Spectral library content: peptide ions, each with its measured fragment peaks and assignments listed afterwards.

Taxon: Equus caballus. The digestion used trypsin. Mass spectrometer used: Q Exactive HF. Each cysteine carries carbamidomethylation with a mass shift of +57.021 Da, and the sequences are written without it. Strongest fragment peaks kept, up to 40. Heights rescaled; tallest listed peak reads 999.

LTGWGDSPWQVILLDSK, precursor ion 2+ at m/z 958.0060
1. (130.07 197)
2. (132.08 123)
3. (142.12 112)
4. (152.11 103)
5. (159.09 999) imm W
6. (187.09 137)
7. (187.14 362) a2+
8. (198.72 99)
9. (199.18 100) internal IL-CO
10. (203.07 108) internal DS
11. (215.14 113) b2+
12. (216.11 129) internal GW-CO
13. (218.79 93)
14. (227.18 108) internal IL
15. (234.15 616) y2+
16. (244.11 215) internal GW
17. (254.15 124) b3-H2O+
18. (279.99 99)
19. (284.14 147) internal PW
20. (303.56 654)
21. (327.79 95)
22. (345.16 148) internal TGW
23. (349.17 389) y3+
24. (359.13 101) internal WGD
25. (412.20 399) internal PWQ
26. (430.25 115)
27. (462.26 177) y4+
28. (511.27 391) internal PWQV
29. (549.47 95)
30. (575.34 508) y5+
31. (688.42 451) y6+
32. (695.70 109)
33. (737.43 116) internal PWQVIL
34. (787.50 218) y7+
35. (1101.63 142) y9+
36. (1187.86 107)
37. (1198.69 134) y10+
38. (1199.68 152)
39. (1305.56 111)
40. (1457.76 164) y13+
Chance of being right: 99%

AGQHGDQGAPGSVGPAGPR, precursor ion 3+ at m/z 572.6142
1. (141.10 81)
2. (143.08 314)
3. (143.12 81)
4. (147.11 93)
5. (155.08 530) internal PG
6. (159.08 76)
7. (159.11 68)
8. (171.08 431)
9. (175.12 261) y1+
10. (186.12 55)
11. (197.40 286)
12. (200.14 148)
13. (212.14 56)
14. (214.12 67)
15. (224.10 338) internal PGS-H2O
16. (226.12 144) internal GAP
17. (242.11 384) internal PGS
18. (255.15 89) y2-NH3+
19. (257.12 66) b3+
20. (303.55 157)
21. (312.17 135) y3-NH3+
22. (313.19 86)
23. (323.17 69) internal PAGP
24. (329.19 82) y3+
25. (388.22 161)
26. (394.18 55) b4+
27. (400.23 57) y4+
28. (497.28 499) y5+
29. (537.28 61) y6-NH3+
30. (554.31 999) y6+
31. (566.23 198) b6+
32. (653.37 359) y7+
33. (740.40 229) y8+
34. (751.31 242) b8+
35. (794.35 155) a9+
36. (797.43 592) y9+
37. (804.34 68) b9-H2O+
38. (805.33 58) b9-NH3+
39. (822.35 458) b9+
40. (894.48 717) y10+
Chance of being right: 99%

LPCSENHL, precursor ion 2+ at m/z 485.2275
1. (130.09 107)
2. (133.04 143) imm C(cam)
3. (143.08 126)
4. (143.12 182)
5. (147.11 298)
6. (155.08 126)
7. (156.08 387)
8. (171.08 330)
9. (175.12 314)
10. (183.15 387) a2+
11. (197.00 400)
12. (197.01 163)
13. (230.10 922) internal PC-CO
14. (235.08 176)
15. (251.15 104) y2-H2O+
16. (252.11 175) internal NH
17. (254.11 106)
18. (258.09 801) internal PC
19. (269.16 855) y2+
20. (303.56 287)
21. (366.18 352) y3-NH3+
22. (371.17 152) b3+
23. (372.14 119)
24. (383.20 416) y3+
25. (428.69 110) y7++
26. (440.19 184)
27. (468.19 117) internal SENH
28. (512.25 105) y4+
29. (582.25 385) y5-NH3+
30. (588.21 448) internal PCSEN
31. (599.28 796) y5+
32. (600.22 184)
33. (611.19 107)
34. (628.21 491)
35. (646.22 120)
36. (725.26 156) internal PCSENH
37. (741.30 187) y6-H2O+
38. (742.29 527) y6-NH3+
39. (759.31 999) y6+
40. (856.36 143) y7+
Chance of being right: 99%

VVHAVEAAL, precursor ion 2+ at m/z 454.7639
1. (130.09 43)
2. (132.08 71)
3. (132.10 999) y1+
4. (136.08 33)
5. (143.08 40) internal AA
6. (143.12 102)
7. (145.10 76)
8. (147.11 67)
9. (155.08 33)
10. (157.13 94)
11. (175.12 75)
12. (181.11 44) internal HA-CO
13. (189.10 100)
14. (196.18 37)
15. (196.19 165)
16. (203.14 197) y2+
17. (209.10 308) internal HA
18. (234.12 194)
19. (237.13 133) internal VH
20. (275.17 91)
21. (290.16 132)
22. (303.56 97)
23. (308.17 254) internal VHA
24. (318.19 76) b3-H2O+
25. (336.17 149)
26. (336.20 670) b3+
27. (379.25 126) a4+
28. (390.20 31)
29. (407.24 606) b4+
30. (437.22 177) internal HAVE
31. (478.28 43)
32. (478.31 82) a5+
33. (506.31 271) b5+
34. (508.25 145)
35. (536.28 68)
36. (579.29 92)
37. (607.32 156)
38. (635.35 411) b6+
39. (647.34 101)
40. (706.39 251) b7+
Chance of being right: 99%